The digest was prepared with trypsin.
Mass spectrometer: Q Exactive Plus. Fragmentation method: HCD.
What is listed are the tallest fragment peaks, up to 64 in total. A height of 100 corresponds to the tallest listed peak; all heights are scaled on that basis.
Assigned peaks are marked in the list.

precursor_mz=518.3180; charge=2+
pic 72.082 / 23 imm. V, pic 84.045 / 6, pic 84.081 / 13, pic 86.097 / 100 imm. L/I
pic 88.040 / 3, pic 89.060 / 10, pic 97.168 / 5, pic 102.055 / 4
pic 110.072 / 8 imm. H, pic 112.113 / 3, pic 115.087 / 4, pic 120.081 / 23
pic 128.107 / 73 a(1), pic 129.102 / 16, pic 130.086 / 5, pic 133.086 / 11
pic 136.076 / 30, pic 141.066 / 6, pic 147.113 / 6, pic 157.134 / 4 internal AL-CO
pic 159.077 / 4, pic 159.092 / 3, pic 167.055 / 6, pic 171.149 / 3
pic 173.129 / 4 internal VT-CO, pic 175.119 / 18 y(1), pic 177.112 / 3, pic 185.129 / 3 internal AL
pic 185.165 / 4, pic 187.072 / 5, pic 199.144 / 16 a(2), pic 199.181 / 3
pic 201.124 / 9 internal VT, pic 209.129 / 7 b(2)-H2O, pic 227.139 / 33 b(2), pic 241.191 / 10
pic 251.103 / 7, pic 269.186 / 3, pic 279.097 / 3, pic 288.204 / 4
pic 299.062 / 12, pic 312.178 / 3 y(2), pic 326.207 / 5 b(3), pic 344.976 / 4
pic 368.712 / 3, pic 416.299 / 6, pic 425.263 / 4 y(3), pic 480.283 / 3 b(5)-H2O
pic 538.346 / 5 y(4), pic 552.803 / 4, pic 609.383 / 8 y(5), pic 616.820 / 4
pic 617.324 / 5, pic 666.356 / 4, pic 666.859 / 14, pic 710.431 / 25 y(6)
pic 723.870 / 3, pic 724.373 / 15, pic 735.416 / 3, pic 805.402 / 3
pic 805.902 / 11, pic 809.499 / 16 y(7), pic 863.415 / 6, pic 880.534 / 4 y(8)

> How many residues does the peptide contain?
Number of residues: 9.

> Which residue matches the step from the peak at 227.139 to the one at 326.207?
That is a gap of 99.068, so it matches valine (V) (residue mass 99.068).

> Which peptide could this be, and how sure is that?
[+42.0106]-LAVTALLHR (confidence 85%)

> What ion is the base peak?
The peak at m/z 86.097 is imm. L/I: the immonium ion of leucine or isoleucine.

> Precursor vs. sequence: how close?
theoretical_mz=518.3191; error=-2.1 ppm.